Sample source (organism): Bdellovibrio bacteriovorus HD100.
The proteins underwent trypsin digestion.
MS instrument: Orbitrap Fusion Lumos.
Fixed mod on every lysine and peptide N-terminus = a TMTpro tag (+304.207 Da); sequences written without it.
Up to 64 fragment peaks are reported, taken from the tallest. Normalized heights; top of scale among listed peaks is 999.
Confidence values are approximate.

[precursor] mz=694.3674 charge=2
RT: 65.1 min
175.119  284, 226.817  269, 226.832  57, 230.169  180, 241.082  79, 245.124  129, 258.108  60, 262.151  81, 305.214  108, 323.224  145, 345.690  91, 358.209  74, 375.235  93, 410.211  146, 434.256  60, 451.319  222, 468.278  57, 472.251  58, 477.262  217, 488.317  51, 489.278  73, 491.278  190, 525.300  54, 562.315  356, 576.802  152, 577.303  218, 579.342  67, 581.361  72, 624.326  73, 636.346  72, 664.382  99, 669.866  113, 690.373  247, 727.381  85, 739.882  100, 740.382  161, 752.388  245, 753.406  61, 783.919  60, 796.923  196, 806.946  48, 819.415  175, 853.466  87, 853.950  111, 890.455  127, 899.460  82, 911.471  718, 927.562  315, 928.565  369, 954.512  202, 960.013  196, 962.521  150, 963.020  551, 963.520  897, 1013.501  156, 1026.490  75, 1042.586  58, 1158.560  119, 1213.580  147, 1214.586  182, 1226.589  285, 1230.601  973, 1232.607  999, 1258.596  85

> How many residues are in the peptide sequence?
It has 9 residues.

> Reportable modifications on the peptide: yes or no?
No, there is none to report.

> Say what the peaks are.
175.119 → y1
245.124 → y2-NH3
262.151 → y2
305.214 → whole tag
358.209 → y3-NH3
375.235 → y3
472.251 → y4-NH3
477.262 → b2
489.278 → y4
624.326 → b3
636.346 → y5
752.388 → b4
899.460 → b5
911.471 → y7
1013.501 → b6
1026.490 → y8

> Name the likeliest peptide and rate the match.
GDFQFNISR (near certain)
Probably co-isolated: YGVERQDGPTALILSR [z=3] - y4 488.317, b2 525.300, b4 753.406, y9 927.562, y10 1042.586